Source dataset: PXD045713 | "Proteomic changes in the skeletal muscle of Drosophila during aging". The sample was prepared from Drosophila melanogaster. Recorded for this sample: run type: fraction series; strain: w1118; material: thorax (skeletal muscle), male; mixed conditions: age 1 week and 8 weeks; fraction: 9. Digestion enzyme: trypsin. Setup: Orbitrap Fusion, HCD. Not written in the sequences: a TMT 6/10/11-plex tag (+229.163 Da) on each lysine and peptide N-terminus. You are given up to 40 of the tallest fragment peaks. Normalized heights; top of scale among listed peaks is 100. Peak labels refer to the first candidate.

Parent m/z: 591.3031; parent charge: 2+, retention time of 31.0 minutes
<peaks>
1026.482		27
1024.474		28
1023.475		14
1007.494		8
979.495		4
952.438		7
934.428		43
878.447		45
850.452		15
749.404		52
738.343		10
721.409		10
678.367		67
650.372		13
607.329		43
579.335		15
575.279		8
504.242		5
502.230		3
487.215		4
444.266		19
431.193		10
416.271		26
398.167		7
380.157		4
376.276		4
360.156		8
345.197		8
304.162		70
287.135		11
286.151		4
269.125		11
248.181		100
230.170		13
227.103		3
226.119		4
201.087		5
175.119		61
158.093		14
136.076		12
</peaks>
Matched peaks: 175.119 = y1+ +R, 304.162 = y2+ +E, 504.242 = y4+ +AE, 738.343 = y6+ +FS, 345.197 = b1+ +D, 444.266 = b2+ +V, 678.367 = b4+ +FS, 749.404 = b5+ +A, 878.447 = b6+ +E, 1007.494 = b7+ +E, 158.093 = y1-NH3+, 286.151 = y2-H2O+, 287.135 = y2-NH3+, 487.215 = y4-NH3+, 416.271 = a2+, 650.372 = a4+, 721.409 = a5+, 850.452 = a6+, 979.495 = a7+, 201.087 = int(AE), 230.170 = intact tag
Suggested sequence: DVFSAEER
Probability correct: 0.99
Modifications: only the fixed ones | Elemental formula: C48[13C]4H81N12[15N]O18 | Calculated monoisotopic mass: 1180.5927 Da | Precursor error: -0.9 ppm | Explained intensity: 57% | Source protein: HDC12377 (HDC12377, Q6IKI4) | Position in protein: 67-74 | Organism: Drosophila melanogaster | Observed mass: 1180.592 Da | Order not shown by the fragments: F3-S4